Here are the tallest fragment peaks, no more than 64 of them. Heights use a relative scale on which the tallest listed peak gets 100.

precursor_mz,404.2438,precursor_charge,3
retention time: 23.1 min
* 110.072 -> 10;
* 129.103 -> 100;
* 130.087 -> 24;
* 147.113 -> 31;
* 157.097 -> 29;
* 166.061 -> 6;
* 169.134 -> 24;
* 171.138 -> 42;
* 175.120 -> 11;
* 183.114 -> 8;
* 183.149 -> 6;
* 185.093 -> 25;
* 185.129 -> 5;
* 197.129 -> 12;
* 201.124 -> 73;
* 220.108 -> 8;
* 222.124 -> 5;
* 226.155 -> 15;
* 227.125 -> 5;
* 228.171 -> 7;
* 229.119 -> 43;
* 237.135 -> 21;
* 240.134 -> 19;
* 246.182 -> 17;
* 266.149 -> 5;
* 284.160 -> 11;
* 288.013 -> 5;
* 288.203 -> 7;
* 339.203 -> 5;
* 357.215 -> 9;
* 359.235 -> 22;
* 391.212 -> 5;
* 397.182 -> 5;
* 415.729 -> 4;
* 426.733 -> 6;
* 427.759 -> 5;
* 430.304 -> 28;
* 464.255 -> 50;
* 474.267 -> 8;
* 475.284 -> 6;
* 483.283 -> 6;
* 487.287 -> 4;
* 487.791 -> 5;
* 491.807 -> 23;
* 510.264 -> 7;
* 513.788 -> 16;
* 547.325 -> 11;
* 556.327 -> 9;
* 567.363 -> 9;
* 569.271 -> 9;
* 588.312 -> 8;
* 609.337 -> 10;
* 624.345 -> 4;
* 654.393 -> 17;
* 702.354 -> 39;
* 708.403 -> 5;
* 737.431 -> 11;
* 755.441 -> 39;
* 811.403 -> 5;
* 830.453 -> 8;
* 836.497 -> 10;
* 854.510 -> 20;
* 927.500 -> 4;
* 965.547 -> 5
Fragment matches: 110.072 is imm H, 129.103 is y1-18, 130.087 is y1-17, 147.113 is y1, 185.129 is int AI, 201.124 is a2, 228.171 is y2-18, 229.119 is b2, 246.182 is y2, 339.203 is b3-18, 357.215 is b3, 391.212 is b7(2+), 397.182 is int TSHA, 426.733 is b8(2+), 427.759 is y8(2+), 430.304 is y4, 474.267 is b9-18(2+), 491.807 is y9(2+), 547.325 is y10-18(2+), 556.327 is y10(2+), 567.363 is y5, 654.393 is y6, 737.431 is y7-18, 755.441 is y7, 836.497 is y8-18, 854.510 is y8, 965.547 is b9
Top candidate: VEKVTSHAIVK
Confidence in the match: near certain, 99%
Formula: C54H95N15O16 | Calculated monoisotopic mass: 1209.7081 Da | Mass error: +1.2 ppm | Matched intensity: 53% | Bonds covered: 10 of 10 | Protein match: Neurofilament medium polypeptide (NEFM, P07197) | Position in protein: 900-910 | Observed mass: 1209.710 Da

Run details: Material from Homo sapiens was analysed. Protease used: trypsin. Fragmented by HCD.